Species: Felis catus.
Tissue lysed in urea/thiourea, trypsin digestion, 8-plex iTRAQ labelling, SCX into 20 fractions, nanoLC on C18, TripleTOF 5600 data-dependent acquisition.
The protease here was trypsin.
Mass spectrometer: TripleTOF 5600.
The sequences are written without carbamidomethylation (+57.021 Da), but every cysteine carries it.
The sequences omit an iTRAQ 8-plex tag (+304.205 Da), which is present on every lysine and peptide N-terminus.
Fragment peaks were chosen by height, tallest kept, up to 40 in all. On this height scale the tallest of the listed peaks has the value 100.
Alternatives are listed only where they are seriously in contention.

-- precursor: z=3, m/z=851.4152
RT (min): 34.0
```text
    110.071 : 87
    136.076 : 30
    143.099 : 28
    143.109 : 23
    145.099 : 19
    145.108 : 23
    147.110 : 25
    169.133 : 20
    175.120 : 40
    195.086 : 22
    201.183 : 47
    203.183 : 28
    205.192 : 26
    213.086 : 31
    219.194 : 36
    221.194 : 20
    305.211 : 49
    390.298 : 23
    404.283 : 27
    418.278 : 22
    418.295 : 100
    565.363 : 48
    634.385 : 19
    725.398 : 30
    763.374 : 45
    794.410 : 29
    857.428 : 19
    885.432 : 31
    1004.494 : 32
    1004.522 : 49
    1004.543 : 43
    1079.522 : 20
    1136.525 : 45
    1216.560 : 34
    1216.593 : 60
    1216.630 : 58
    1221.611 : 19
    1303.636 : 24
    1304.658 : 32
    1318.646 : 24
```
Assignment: IFCCHGGLSPDLQSMEQIR (high)
Modified residues: only the fixed ones
Intensity explained: 51%
Neutral mass: 2551.224 Da
Stretches of unproven order: H5-G6, P10-D11, L12-Q13, S14-I18
What each peak is: 110.071 = Imm-H, 175.120 = y1+, 213.086 = internal PD, 390.298 = a1+, 418.295 = b1+, 565.363 = b2+, 725.398 = b3+, 763.374 = y6+, 857.428 = a4+, 885.432 = b4+, 1004.494 = b5-H2O+, 1004.522 = y8+, 1079.522 = b6+, 1136.525 = b7+, 1216.593 = y10+, 1303.636 = y11+, 1318.646 = b9-H2O+